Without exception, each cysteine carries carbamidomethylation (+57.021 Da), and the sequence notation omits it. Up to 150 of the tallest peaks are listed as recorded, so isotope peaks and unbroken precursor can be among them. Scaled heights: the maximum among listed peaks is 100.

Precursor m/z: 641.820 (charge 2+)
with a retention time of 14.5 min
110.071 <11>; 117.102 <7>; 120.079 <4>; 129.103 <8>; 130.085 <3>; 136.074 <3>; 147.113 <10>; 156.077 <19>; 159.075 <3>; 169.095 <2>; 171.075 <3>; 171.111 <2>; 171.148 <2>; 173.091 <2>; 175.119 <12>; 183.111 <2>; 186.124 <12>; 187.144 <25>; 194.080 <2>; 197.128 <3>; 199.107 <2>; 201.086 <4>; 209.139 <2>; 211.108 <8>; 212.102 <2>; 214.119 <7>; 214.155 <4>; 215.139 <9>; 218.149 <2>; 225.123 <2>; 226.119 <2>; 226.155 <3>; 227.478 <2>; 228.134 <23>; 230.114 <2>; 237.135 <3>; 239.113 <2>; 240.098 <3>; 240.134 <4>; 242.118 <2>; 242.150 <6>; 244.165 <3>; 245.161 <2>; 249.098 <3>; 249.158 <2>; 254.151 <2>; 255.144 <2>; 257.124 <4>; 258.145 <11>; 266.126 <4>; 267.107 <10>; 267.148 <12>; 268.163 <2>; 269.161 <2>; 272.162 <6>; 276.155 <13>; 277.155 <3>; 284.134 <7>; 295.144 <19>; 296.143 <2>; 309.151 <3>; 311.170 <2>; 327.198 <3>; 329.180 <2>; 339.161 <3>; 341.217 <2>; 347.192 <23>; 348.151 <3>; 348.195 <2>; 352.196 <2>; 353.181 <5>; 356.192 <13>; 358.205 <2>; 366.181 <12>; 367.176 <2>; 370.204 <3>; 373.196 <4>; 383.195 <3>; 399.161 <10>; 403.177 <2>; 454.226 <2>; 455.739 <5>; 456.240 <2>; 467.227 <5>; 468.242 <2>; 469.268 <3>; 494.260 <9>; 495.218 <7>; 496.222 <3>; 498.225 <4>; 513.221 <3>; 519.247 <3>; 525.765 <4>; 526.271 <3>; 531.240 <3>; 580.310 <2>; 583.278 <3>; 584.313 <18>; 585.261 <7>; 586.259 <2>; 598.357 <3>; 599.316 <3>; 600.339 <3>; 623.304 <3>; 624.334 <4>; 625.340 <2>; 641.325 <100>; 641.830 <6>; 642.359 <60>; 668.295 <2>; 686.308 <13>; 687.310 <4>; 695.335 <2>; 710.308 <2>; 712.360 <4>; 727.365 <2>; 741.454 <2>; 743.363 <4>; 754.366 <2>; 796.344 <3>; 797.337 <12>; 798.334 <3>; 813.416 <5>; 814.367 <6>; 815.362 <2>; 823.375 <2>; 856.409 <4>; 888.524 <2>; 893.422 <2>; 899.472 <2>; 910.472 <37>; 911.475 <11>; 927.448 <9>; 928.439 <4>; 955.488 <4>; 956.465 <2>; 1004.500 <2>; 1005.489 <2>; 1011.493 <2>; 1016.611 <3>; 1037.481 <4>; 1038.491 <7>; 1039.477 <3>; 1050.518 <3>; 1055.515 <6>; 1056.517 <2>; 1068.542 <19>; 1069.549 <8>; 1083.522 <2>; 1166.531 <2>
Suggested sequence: VQQLQTSVDQH [confident]
Molecular formula: C53H87N17O20
Calculated mass: 1281.6313 Da
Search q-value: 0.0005
Taxon: Bos taurus
Termini: one end was not made by the enzyme
Stretches of unproven order: V1-Q2
Assigned peaks: imm H (110.071), y1 (156.077), b2-NH3 (211.108), b2 (228.134), y2-H2O (266.126), y2-NH3 (267.107), y2 (284.134), b3-NH3 (339.161), b3 (356.192), int. QQL (370.204), y3 (399.161), y4 (498.225), y9-H2O 2+ (519.247), b5-NH3 (580.310), y10-H2O 2+ (583.278), y5 (585.261), y5 M+1 (586.259), y6-H2O (668.295), y6 (686.308), y6 M+1 (687.310), y7-NH3 (797.337), y7-NH3 M+1 (798.334), y7 (814.367), y8 (927.448), y9-NH3 (1038.491), y9 (1055.515), y9 M+1 (1056.517), y10-NH3 (1166.531)

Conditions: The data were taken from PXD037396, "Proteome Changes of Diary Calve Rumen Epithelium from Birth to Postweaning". Species: Bos taurus. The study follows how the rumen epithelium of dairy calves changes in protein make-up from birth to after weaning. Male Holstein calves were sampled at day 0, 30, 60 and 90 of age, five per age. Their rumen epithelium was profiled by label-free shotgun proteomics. The sample: strain: Holstein; material: rumen epithelium. Peptides were generated by digestion with trypsin. Setup: Q Exactive HF, HCD.